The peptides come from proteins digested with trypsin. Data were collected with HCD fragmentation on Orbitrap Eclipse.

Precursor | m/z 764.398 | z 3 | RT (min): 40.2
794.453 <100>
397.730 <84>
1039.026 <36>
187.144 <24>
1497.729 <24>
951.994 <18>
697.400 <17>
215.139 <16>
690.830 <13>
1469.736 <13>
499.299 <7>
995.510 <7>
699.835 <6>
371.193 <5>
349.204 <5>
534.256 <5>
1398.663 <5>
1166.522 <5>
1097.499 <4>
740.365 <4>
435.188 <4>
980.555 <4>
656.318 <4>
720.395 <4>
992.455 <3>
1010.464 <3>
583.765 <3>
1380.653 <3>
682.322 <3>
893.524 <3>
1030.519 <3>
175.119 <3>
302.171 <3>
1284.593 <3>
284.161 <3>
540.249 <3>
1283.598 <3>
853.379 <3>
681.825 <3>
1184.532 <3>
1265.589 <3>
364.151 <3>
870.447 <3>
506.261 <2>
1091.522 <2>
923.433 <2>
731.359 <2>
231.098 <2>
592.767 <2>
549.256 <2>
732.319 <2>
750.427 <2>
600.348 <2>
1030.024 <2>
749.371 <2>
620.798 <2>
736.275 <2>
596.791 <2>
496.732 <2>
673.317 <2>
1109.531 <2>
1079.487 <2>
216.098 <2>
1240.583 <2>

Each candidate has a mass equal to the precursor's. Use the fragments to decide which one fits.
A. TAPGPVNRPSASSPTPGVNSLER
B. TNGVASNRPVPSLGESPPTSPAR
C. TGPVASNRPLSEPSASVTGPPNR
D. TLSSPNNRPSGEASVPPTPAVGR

Option D: TLSSPNNRPSGEASVPPTPAVGR. b and y ions matched: 1 for A, 2 for B, 1 for C and 23 for D.

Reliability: firm
Peak identities: 175.119 y1+, 187.144 a2+, 215.139 b2+, 284.161 b3-H2O+, 302.171 b3+, 349.204 y7++, 371.193 b4-H2O+, 397.730 y8++, 499.299 y5+, 600.348 y6+, 620.798 b12++, 656.318 b13++, 690.830 b14-H2O++, 697.400 y7+, 699.835 b14++, 740.365 b15-H2O++, 749.371 b15++, 794.453 y8+, 870.447 b8+, 893.524 y9+, 951.994 y19++, 980.555 y10+, 995.510 y20++, 1030.024 y21-H2O++, 1030.519 b21++, 1039.026 y21++, 1240.583 b12+, 1380.653 b14-H2O+, 1398.663 b14+, 1469.736 a15+, 1497.729 b15+